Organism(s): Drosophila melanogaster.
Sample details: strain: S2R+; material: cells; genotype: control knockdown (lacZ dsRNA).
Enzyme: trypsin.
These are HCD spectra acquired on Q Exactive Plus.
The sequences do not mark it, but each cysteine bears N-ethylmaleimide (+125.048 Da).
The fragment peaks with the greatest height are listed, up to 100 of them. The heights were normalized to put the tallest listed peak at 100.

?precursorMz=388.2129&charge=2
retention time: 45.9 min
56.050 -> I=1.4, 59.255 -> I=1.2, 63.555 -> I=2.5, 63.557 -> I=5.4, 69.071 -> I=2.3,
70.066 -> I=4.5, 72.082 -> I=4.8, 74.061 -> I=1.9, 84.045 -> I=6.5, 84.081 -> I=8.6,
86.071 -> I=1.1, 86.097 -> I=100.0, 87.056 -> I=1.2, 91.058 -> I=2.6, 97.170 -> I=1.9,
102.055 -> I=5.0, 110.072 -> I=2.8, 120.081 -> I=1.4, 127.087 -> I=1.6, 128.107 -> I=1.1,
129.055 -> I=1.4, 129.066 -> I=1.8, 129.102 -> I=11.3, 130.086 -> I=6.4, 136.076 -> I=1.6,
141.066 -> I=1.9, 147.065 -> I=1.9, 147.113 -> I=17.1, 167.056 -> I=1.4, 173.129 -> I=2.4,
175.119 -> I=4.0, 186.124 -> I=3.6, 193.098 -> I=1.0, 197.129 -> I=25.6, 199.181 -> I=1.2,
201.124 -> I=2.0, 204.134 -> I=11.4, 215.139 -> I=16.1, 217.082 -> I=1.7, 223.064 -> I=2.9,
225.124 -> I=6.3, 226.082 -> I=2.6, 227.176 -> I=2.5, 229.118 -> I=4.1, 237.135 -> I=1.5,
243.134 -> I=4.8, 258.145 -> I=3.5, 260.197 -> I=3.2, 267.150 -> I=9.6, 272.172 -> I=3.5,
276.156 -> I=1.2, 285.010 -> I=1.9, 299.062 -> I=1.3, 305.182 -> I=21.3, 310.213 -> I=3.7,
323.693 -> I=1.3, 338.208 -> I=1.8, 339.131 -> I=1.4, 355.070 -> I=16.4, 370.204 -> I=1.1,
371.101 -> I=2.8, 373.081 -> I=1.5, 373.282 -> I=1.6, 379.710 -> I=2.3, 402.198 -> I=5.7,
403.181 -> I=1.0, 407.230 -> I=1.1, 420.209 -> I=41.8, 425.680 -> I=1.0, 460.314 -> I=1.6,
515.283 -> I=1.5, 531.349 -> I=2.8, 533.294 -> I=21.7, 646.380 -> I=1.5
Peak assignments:
- Imm-T, 74.06
- Imm-E-H2O, 84.05
- Imm-K-NH3, 84.08
- Imm-L/I, 86.10
- a1, 102.06
- y1-H2O, 129.10
- y1-NH3, 130.09
- y1, 147.11
- y2-H2O, 186.12
- LI-CO internal, 199.18
- ID-CO internal, 201.12
- y2, 204.13
- a2, 215.14
- DT internal, 217.08
- b2-H2O, 225.12
- LI internal, 227.18
- ID internal, 229.12
- b2, 243.13
- y5-H2O^2, 258.15
- y5^2, 267.15
- y3, 305.18
- y6^2, 323.69
- b3-H2O, 338.21
- y4-H2O, 402.20
- y4-NH3, 403.18
- y4, 420.21
- y5-H2O, 515.28
- y5, 533.29
- y6, 646.38
Match: ELIDTGK
Probability correct: 99%
PTMs: none | Bond coverage: 6 of 6 | Taxon: Drosophila melanogaster | Measured neutral mass: 774.411 Da | Order not shown by the fragments: none